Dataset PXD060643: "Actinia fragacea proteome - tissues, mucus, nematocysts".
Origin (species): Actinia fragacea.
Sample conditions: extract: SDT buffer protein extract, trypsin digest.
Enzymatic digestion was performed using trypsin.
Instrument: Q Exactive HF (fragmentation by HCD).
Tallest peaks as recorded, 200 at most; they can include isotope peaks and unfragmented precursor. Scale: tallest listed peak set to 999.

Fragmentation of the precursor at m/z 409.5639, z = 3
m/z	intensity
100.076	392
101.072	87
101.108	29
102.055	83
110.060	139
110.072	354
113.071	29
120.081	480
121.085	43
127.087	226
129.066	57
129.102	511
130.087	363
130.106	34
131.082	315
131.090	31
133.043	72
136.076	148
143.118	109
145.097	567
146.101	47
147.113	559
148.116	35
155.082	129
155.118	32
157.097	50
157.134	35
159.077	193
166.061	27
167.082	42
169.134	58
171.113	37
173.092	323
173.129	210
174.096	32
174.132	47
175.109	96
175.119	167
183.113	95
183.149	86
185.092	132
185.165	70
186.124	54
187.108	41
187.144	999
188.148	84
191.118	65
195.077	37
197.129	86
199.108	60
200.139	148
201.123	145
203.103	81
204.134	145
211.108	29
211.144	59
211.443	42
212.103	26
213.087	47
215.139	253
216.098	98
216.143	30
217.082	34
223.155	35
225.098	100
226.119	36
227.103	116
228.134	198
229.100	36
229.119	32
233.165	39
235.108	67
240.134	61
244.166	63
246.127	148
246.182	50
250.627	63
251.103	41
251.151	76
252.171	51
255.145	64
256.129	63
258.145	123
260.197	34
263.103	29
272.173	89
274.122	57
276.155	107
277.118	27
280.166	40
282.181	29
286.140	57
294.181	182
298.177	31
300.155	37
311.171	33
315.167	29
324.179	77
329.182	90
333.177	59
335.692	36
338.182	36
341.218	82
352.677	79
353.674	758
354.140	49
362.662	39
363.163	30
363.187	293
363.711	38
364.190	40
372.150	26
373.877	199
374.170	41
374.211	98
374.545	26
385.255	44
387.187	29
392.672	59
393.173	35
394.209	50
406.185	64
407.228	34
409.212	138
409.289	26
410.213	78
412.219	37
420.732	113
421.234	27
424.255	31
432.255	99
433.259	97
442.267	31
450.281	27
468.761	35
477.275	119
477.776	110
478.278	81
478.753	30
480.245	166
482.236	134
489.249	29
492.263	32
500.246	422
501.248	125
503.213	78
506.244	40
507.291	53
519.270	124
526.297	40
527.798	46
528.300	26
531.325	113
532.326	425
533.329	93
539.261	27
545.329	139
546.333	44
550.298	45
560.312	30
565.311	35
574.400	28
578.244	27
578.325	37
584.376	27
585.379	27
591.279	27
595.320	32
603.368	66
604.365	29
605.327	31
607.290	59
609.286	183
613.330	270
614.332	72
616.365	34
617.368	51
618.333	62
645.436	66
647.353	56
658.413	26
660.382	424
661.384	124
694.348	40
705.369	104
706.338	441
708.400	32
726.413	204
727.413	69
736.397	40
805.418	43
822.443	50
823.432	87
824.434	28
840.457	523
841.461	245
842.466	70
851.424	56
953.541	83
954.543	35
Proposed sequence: ATTLNLLHSEK (0.99)
PTMs: none; Chemical formula: C53H91N15O18; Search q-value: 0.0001; From protein: Eukaryotic translation initiation factor 3 subunit J (LOC116301515, A0A6P8IIF1); Residues: 202-212; Precursor neutral mass: 1225.670 Da
What each peak is: 147.113 = y1, 276.155 = y2, 363.187 = y3, 500.246 = y4, 250.627 = y4^2, 613.330 = y5, 726.413 = y6, 363.711 = y6^2, 840.457 = y7, 420.732 = y7^2, 953.541 = y8, 477.275 = y8^2, 527.798 = y9^2, 578.325 = y10^2, 173.092 = b2, 129.102 = y1-H2O, 130.087 = y1-NH3, 258.145 = y2-H2O, 482.236 = y4-H2O, 595.320 = y5-H2O, 708.400 = y6-H2O, 822.443 = y7-H2O, 823.432 = y7-NH3, 412.219 = y7-NH3^2, 468.761 = y8-NH3^2, 155.082 = b2-H2O, 256.129 = b3-H2O, 145.097 = a2, 311.171 = int. TLN-H2O, 329.182 = int. TLN, 338.182 = int. LHS, 341.218 = int. LNL, 354.140 = int. HSE, 442.267 = int. TLNL, 478.278 = int. NLLH, 101.108 = K immonium, 102.055 = E immonium, 110.072 = H immonium, 130.106 = y1-H2O+i, 131.090 = y1-NH3+i, 146.101 = a2+i, 148.116 = y1+i, 174.096 = b2+i, 364.190 = y3+i, 421.234 = y7^2+i, 477.776 = y8^2+i, 501.248 = y4+i, 528.300 = y9^2+i, 614.332 = y5+i, 727.413 = y6+i, 824.434 = y7-NH3+i, 841.461 = y7+i, 842.466 = y7+2i, 954.543 = y8+i